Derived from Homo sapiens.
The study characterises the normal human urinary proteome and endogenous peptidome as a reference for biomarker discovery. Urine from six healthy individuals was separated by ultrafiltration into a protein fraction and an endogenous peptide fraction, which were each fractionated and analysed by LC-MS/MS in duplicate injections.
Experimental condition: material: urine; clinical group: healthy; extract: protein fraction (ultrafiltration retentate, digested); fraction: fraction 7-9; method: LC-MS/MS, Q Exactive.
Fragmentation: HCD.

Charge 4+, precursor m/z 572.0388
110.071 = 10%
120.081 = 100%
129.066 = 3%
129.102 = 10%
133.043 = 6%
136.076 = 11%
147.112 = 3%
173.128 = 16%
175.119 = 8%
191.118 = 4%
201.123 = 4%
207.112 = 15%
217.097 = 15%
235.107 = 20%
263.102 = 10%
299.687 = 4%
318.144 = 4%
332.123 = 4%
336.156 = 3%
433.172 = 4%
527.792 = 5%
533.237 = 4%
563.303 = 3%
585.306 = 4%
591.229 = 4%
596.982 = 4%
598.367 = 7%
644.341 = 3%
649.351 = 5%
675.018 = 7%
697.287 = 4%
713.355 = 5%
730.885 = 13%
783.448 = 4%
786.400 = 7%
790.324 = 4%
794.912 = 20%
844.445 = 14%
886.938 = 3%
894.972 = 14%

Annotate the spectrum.
imm(F) = 120.081, imm(Y) = 136.076, int(TV-CO) = 173.128, y1 = 175.119, int(TV) = 201.123, a2 = 235.107, b2 = 263.102, y5 2+ = 299.687, int(SFT-H2O) = 318.144, b3-H2O = 332.123, int(SFT) = 336.156, y9 2+ = 527.792, y14 3+ = 563.303, y10 2+ = 585.306, y15 3+ = 596.982, y5 = 598.367, y11 2+ = 649.351, y17 3+ = 675.018, y18 3+ = 713.355, y12 2+ = 730.885, y7 = 783.448, y13-NH3 2+ = 786.400, y13 2+ = 794.912, y14 2+ = 844.445, y15 2+ = 894.972

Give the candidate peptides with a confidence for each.
FDSFTVQYKDRDGQPQVVR
Estimated probability: 99%

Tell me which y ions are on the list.
y1, y5, y7, y9, y10, y11, y12, y13, y14, y15, y17 and y18.

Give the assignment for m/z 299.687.
mz=299.687; ion=y5 2+; description=the last 5 residues (PQVVR), charge 2+

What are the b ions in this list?
b2.